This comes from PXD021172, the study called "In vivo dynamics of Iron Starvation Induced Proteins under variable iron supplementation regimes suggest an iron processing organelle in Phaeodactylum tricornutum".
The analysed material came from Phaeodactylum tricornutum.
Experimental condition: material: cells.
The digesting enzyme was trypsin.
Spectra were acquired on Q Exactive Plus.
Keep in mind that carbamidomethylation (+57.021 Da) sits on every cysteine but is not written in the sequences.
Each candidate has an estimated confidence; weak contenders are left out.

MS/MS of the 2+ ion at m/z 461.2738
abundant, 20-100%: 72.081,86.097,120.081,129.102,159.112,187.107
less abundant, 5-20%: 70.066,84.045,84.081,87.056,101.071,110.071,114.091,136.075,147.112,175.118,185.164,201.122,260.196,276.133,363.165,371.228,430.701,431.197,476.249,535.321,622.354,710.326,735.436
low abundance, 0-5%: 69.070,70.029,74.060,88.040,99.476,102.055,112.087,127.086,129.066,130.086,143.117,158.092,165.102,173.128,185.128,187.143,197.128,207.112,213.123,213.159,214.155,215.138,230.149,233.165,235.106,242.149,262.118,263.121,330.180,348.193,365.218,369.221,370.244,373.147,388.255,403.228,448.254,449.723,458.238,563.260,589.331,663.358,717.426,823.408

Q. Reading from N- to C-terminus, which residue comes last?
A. K, that is, lysine.

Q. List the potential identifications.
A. SVLSFQIK, probability 0.99

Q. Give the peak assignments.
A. 72.081 imm V | 84.045 imm Q-17 | 84.081 imm K-17 | 86.097 imm L/I | 101.071 imm Q | 120.081 imm F | 129.102 y1-18 | 130.086 y1-17 | 147.112 y1 | 159.112 a2 | 173.128 int(LS-28) | 185.164 int(VL-28) | 187.107 b2 | 201.122 int(LS) | 207.112 int(SF-28) | 213.159 int(VL) | 214.155 int(QI-28) | 235.106 int(SF) | 242.149 int(QI) | 260.196 y2 | 276.133 int(FQ) | 330.180 int(LSF-18) | 348.193 int(LSF) | 363.165 int(SFQ) | 370.244 y3-18 | 371.228 y3-17 | 388.255 y3 | 476.249 int(LSFQ) | 535.321 y4 | 622.354 y5 | 717.426 y6-18 | 735.436 y6